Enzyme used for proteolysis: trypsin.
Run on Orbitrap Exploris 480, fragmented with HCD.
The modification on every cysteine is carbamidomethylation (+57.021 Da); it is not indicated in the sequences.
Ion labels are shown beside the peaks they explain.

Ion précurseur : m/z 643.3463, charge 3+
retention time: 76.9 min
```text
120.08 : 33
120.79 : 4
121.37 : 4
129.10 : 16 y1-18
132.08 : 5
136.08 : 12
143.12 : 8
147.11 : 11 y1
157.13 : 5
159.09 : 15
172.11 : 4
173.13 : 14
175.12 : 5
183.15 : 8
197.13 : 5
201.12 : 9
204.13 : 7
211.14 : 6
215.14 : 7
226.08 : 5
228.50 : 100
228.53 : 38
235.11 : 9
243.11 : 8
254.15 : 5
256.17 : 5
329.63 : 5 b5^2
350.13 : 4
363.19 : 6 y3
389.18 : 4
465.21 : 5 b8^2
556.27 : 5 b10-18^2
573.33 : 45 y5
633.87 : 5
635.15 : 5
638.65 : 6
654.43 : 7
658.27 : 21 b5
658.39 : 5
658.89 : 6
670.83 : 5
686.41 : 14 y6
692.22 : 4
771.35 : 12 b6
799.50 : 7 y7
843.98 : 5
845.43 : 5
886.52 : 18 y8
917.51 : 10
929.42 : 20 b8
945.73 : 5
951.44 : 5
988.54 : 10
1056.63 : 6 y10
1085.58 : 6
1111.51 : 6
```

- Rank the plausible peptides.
  CRPDQ[+0.9840]LTGLSLLPLSEK (confidence 90%) / CR[+0.9840]PDQLTGLSLLPLSEK (confidence 5%)

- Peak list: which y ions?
  y1, y3, y5, y6, y7, y8 and y10.

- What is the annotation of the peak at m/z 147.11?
  The ion at m/z 147.11 is y1, corresponding to the last residue (K), charge 1+.

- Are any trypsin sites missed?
  None present.

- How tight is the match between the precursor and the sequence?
  From the calculated m/z, 643.3434, an error of +4.5 ppm follows.